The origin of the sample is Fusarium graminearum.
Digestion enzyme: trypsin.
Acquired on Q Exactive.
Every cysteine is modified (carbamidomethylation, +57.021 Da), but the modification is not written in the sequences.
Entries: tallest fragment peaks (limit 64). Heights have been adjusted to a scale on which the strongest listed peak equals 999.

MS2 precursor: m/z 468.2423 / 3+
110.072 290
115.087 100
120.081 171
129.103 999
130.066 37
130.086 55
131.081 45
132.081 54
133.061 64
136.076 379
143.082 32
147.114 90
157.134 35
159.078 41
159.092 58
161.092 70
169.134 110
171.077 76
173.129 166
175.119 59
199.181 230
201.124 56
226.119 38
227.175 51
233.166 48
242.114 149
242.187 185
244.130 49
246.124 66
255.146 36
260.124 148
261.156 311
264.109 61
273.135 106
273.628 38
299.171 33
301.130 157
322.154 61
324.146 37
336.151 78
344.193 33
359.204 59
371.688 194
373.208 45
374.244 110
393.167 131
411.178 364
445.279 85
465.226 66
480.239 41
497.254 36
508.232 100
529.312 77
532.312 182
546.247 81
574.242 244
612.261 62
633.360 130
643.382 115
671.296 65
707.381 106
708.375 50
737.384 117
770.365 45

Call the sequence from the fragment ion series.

Precursor m/z 468.2423, charge 3+, neutral mass 1401.705 Da.

Beginning at water plus a proton (19.018), read the y ions from the C-terminus:
y1 133.061: +114.043 = N
y2 261.156: +128.095 = K
y3 374.244: +113.088 = L/I
y4 445.279: +71.035 = A
y5 532.312: +87.033 = S
y6 633.360: +101.048 = T
Difference between MH+ and the last y ion: 769.35 = a gap, left open

With a proton (1.007) as the starting point, the b ladder from the N-terminus reads:
b? 411.178: +410.171 = a gap, left open
b? 574.242: +163.064 = Y
b? 671.296: +97.054 = P
b? 770.365: +99.069 = V

From these steps alone: (410.171 Da)YPVTSALKN. Mass does not tell L from I, so L stands for either.

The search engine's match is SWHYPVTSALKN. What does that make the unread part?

410.171: SWH, 410.170 by calculation
Whole peptide: calculated 1401.704 Da, measured 1401.705.

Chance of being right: 99%
Fragment annotation:
- 133.061: y(1)
- 261.156: y(2)
- 131.081: y(2)++
- 374.244: y(3)
- 445.279: y(4)
- 532.312: y(5)
- 633.360: y(6)
- 411.178: b(3)
- 574.242: b(4)
- 671.296: b(5)
- 336.151: b(5)++
- 770.365: b(6)
- 244.130: y(2)-NH3
- 393.167: b(3)-H2O
- 246.124: a(2)
- 546.247: a(4)
- 242.114: internal TSA-H2O
- 260.124: internal TSA
- 373.208: internal TSAL
- 497.254: internal HYPV
- 110.072: imm H
- 136.076: imm Y
- 159.092: imm W